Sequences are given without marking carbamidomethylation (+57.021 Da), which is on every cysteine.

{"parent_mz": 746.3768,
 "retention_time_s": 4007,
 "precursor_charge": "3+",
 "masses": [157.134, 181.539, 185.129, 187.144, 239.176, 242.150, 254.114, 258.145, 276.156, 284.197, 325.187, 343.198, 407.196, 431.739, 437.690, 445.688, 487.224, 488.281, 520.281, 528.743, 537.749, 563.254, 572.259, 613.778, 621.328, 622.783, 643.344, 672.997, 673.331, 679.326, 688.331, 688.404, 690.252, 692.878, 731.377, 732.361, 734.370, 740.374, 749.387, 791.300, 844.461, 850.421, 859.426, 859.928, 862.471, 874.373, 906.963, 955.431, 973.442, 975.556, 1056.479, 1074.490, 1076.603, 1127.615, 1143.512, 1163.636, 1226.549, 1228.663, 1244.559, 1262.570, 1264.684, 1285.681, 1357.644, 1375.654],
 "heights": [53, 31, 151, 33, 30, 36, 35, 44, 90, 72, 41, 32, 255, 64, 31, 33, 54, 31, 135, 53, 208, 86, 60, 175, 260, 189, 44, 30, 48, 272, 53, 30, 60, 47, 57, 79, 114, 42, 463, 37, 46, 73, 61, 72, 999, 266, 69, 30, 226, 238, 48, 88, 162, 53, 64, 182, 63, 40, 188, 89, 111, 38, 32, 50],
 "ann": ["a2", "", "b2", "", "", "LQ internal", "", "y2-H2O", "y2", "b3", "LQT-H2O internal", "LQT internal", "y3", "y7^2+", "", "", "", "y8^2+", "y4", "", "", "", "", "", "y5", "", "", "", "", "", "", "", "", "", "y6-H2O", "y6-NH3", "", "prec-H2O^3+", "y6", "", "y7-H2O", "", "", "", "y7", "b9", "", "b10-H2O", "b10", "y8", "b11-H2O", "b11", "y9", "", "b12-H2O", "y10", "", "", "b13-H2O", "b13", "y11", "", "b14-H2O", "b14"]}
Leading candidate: IAVGSCNGDVTSTILQTIMEK
Probability correct: 99%
PTMs: only the fixed ones | Monoisotopic mass: 2236.1079 Da | Cleavages seen: 13 of 20 | Taxon: Homo sapiens | Observed mass: 2236.109 Da | Termini: one end was not made by the enzyme | Residues the ladder does not order: I1-A2, G4-D9, E20-K21

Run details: Taxonomy: Homo sapiens. Conditions of this sample: treatment: in situ SDA crosslinking with UV; fraction: SEC fraction 7. Protein digestion was performed with trypsin. The experiment used Orbitrap Eclipse as its mass spectrometer.